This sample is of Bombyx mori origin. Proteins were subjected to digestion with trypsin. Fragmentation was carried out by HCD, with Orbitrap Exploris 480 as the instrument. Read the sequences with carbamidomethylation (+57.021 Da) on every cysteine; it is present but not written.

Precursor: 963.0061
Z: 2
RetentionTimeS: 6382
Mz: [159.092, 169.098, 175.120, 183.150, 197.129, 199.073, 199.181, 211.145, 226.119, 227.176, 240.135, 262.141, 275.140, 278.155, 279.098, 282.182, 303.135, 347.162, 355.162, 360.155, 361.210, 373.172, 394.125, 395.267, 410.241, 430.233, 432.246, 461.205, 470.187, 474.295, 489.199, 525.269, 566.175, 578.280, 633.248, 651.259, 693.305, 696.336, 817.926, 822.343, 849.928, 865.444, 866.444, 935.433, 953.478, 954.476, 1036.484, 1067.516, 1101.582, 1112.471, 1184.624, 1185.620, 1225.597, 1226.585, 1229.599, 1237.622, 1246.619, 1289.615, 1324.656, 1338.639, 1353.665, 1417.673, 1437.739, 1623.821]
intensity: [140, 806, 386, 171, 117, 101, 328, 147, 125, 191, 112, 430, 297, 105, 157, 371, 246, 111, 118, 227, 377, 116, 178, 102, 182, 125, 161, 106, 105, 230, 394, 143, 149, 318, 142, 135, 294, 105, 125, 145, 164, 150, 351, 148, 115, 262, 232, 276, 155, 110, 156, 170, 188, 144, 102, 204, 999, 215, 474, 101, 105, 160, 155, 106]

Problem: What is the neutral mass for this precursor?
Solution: Neutral mass = 2 × (m/z − 1.00728) = 1923.998 Da.

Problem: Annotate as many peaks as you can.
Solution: 199.181 = a2; 227.176 = b2; 262.141 = y2; 361.210 = y3; 395.267 = b4; 474.295 = y4; 817.926 = y14-CH4SO++; 849.928 = y14++; 1289.615 = y10; 1338.639 = b11; 1417.673 = y11

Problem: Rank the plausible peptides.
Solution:
* ILPALQDNYM[Oxidation]YLIVDK, 99%
Likely also present: YDDNGIPLTLEDNWMK [z=2] - 278.155 = y2; 279.098 = b2; 394.125 = b3; 578.280 = y4; 693.305 = y5; 935.433 = y7; 1036.484 = y8; 1246.619 = y10